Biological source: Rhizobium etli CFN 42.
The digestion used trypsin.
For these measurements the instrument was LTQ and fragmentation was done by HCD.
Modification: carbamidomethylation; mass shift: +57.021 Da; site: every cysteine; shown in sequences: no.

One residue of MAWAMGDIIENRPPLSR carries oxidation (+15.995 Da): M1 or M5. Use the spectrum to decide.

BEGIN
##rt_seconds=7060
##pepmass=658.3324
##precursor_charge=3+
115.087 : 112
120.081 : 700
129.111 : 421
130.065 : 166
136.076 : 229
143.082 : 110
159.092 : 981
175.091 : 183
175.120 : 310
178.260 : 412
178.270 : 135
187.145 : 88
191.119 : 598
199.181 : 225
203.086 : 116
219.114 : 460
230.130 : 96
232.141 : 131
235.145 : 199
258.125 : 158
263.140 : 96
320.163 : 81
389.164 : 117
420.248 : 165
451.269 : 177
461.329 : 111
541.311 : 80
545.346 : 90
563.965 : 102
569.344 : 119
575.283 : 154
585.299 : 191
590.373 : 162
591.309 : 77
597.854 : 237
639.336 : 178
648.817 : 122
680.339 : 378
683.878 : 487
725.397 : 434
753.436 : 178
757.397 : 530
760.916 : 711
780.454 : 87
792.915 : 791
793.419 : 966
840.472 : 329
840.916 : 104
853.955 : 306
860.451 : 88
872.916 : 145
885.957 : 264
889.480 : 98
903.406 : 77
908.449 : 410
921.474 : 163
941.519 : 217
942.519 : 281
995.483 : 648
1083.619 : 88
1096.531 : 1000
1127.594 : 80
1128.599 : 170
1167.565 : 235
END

The ions y13++ at 757.397, y14++ at 792.915 and y15++ at 885.957 fit M5 and not M1. Site: M5. Peptide: MAWAM[+15.9949]GDIIENRPPLSR.

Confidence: 99%
Peak identities: y1 +R (175.12) | y5 (569.34) | y7++ +NR (420.25) | y9++ +IE (541.31) | y10++ +I (597.85) | y12++ +GD (683.88) | y13++ +M[+15.9949] (757.40) | y14++ +A (792.92) | y15++ +W (885.96) | y16++ +A (921.47) | b2 +MA (203.09) | b3 +W (389.16) | y13-CH4SO++ (725.40) | y14-CH4SO++ (760.92) | y15-CH4SO++ (853.96) | y16-CH4SO++ (889.48) | a2 (175.09) | W immonium (159.09)
Likely also present: FATSDLNDLYR [z=2] - b2 (219.11) | b3 (320.16) | y3 (451.27) | y5 (680.34) | y6 (793.42) | y7 (908.45) | y8 (995.48) | y9 (1096.53) | y10 (1167.57)